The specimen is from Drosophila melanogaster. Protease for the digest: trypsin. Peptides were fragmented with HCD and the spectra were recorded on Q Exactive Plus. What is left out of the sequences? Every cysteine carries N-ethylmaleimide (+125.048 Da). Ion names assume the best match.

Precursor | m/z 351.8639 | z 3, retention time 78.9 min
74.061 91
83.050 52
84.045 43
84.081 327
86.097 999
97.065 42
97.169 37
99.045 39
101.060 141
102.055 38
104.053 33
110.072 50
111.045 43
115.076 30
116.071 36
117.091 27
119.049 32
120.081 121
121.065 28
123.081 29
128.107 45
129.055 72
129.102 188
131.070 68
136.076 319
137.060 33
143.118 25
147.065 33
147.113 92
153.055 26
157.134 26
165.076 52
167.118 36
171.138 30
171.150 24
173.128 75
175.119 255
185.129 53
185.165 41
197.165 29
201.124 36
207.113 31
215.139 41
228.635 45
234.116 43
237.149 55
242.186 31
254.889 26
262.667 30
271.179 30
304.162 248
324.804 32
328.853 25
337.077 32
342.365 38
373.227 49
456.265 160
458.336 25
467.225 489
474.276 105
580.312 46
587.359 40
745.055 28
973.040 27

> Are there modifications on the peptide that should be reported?
The answer is no.

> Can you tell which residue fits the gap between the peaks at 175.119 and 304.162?
For a gap of 129.043, the match is glutamate (E), with residue mass 129.043.

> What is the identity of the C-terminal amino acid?
Arginine, i.e. R.

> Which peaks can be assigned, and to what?
ion	m/z
y1	175.119
y2	304.162
y3	467.225
y3++	234.116
y4	580.312
b2	242.186
b3	373.227
b4	474.276
b5	587.359
b4-H2O	456.265
b4-H2O++	228.635
int(TL)	215.139
immonium T	74.061
immonium E-H2O	84.045
immonium K-NH3	84.081
immonium L/I	86.097
immonium E	102.055
immonium M	104.053
immonium Y	136.076

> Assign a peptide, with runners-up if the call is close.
{"KLMTLYER": 0.99}

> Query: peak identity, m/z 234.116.
The m/z 234.116 peak is y3++, meaning the last 3 residues (YER), charge 2+.